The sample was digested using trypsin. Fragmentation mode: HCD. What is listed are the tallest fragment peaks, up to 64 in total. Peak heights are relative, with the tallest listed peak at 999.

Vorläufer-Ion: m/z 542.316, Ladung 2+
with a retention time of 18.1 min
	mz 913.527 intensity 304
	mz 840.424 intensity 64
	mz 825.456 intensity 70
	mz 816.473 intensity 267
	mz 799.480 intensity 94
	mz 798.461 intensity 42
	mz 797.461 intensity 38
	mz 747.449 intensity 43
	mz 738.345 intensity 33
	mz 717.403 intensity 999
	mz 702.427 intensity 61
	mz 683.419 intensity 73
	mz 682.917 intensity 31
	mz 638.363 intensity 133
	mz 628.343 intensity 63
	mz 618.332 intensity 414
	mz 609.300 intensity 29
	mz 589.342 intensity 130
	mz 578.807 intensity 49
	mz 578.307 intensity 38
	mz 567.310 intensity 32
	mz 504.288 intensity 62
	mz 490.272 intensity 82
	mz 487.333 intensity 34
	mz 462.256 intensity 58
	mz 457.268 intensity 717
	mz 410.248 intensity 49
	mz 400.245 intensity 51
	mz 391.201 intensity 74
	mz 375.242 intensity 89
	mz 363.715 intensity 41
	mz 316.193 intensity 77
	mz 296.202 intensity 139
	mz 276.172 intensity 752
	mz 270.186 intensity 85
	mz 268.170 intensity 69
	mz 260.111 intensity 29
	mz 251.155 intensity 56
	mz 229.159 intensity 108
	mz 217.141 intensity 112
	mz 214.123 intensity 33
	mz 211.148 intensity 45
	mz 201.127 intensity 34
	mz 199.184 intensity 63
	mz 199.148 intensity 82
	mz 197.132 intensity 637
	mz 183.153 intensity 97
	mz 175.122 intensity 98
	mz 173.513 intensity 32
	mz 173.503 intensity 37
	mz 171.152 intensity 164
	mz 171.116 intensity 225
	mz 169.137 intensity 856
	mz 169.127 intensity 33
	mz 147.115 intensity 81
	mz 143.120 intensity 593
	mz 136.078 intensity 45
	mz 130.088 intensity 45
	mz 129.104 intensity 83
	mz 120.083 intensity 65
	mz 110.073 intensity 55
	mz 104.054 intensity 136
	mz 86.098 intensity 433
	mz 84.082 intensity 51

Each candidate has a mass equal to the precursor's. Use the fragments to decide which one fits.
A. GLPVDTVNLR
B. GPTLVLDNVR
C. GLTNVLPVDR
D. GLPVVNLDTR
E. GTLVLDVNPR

Choose D, GLPVVNLDTR. Matched b and y ions by option: 7 for A, 1 for B, 4 for C, 10 for D and 1 for E.

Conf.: high
Matched peaks: {"86.098": "imm. L/I", "143.120": "a2", "169.137": "internal PV-CO", "171.116": "b2", "171.152": "internal VV-CO", "175.122": "y1", "183.153": "internal LP-CO", "197.132": "internal PV", "199.148": "internal VV", "211.148": "internal LP", "214.123": "internal VN", "268.170": "b3", "276.172": "y2", "296.202": "internal PVV", "391.201": "y3", "410.248": "internal PVVN", "457.268": "y8++", "504.288": "y4", "618.332": "y5", "638.363": "internal PVVNLD", "717.403": "y6", "798.461": "y7-H2O", "816.473": "y7", "913.527": "y8"}